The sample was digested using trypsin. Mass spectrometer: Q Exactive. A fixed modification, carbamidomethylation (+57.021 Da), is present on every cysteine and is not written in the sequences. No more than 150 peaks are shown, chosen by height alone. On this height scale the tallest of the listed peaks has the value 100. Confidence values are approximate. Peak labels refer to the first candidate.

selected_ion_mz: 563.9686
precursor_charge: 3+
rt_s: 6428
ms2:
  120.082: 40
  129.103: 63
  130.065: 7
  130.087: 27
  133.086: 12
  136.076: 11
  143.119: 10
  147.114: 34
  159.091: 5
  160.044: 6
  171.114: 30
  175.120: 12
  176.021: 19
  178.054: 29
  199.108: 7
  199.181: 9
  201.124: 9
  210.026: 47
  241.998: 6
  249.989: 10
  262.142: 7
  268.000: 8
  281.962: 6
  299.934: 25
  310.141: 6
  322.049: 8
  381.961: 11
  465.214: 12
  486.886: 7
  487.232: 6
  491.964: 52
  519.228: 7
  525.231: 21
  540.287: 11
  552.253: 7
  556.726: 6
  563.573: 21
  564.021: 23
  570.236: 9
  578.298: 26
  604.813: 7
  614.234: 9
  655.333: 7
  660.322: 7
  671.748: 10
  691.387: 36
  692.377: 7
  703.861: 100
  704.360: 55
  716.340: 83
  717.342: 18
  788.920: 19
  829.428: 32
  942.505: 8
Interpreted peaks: 129.103 y1-H2O; 130.087 y1-NH3; 136.076 Y immonium; 143.119 a2; 147.114 y1; 171.114 b2; 199.108 int(PT); 262.142 y2; 310.141 y5++; 465.214 int(PTEH); 540.287 y9++; 570.236 int(PYGHD); 578.298 int(PTEHL); 604.813 y10++; 655.333 y11++; 703.861 y12++; 704.360 y12++ 13C; 716.340 y6; 717.342 y6 13C; 788.920 y14++; 829.428 y7; 942.505 y8
Peptide call: IGIPTEHLLPYGHDK, probability 0.99
Modifications: none; Molecular formula: C78H120N20O22; Matched intensity: 54%; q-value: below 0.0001; Precursor neutral mass: 1688.884 Da